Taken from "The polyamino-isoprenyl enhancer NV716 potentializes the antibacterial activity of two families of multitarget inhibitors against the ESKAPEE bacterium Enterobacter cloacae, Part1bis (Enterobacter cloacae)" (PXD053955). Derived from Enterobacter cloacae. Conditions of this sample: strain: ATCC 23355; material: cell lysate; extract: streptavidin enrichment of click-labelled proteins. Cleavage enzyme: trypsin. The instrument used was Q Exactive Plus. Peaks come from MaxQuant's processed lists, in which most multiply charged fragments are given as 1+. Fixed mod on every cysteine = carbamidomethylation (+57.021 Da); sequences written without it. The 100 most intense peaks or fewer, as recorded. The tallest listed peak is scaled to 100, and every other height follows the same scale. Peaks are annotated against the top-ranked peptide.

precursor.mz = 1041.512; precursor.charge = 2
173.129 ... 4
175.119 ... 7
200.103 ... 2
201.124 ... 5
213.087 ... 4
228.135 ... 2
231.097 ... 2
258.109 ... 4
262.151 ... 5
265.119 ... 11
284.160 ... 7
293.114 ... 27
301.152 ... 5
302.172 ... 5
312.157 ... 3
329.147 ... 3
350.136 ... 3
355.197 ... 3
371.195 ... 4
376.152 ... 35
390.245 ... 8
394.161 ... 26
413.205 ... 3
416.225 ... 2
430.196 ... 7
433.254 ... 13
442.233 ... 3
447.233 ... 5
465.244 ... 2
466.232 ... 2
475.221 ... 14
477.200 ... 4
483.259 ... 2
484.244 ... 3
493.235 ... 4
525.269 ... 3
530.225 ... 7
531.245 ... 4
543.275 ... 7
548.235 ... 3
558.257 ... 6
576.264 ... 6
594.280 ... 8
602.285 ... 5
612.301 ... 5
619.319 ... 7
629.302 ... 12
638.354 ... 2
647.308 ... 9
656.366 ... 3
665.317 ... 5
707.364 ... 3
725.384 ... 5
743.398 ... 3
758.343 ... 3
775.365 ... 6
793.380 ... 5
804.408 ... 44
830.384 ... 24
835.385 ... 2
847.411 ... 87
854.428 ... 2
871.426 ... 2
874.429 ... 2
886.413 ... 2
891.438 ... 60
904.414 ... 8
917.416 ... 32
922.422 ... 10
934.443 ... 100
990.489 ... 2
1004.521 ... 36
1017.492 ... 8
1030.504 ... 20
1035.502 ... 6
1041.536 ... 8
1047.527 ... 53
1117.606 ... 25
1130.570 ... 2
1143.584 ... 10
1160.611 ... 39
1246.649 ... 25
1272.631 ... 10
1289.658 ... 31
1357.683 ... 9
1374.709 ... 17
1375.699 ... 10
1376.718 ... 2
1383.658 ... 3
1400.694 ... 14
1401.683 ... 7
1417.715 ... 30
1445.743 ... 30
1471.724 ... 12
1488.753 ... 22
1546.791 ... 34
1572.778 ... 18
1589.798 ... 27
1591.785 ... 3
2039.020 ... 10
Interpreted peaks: y1 +R at 175.119 | y2 +S at 262.151 | y3 +K[Carbamyl] at 433.254 | y5 +AD at 619.319 | y7 +PM at 847.411 | y8 +S at 934.443 | y9 +L at 1047.527 | y10 +L at 1160.611 | y11 +E at 1289.658 | y12 +Q at 1417.715 | y13 +A at 1488.753 | y14 +T at 1589.798 | b2 +YE at 293.114 | b3 +T at 394.161 | b4 +V at 493.235 | b5 +T at 594.280 | b6 +A at 665.317 | b7 +Q at 793.380 | b8 +E at 922.422 | b9 +L at 1035.502 | y3-17 at 416.225 | y5-17 at 602.285 | y7-17 at 830.384 | y8-17 at 917.416 | y9-17 at 1030.504 | y10-17 at 1143.584 | y11-17 at 1272.631 | y12-17 at 1400.694 | y13-17 at 1471.724 | y14-17 at 1572.778 | b3-18 at 376.152 | b4-18 at 475.221 | b5-18 at 576.264 | b6-18 at 647.308 | b7-18 at 775.365 | b8-18 at 904.414 | b9-18 at 1017.492 | b10-18 at 1130.570 | a2 at 265.119 | int(TV-28) at 173.129 | int(AQ) at 200.103 | int(TV) at 201.124 | int(ET-18) at 213.087 | int(ET) at 231.097 | int(QE) at 258.109 | int(TVT-18) at 284.160 | int(TAQ) at 301.152 | int(TVT) at 302.172 | int(AQE) at 329.147 | int(QEL) at 371.195 | int(TAQE) at 430.196 | int(AQEL) at 442.233
Shortlist:
1. YETVTAQELLSPMADK[Carbamyl]SR - 90%
Modifications: carbamylation on K16 | Bond coverage: 14 of 17 | Observed mass: 2081.009 Da | Order not shown by the fragments: Y1-E2, P12-M13, A14-D15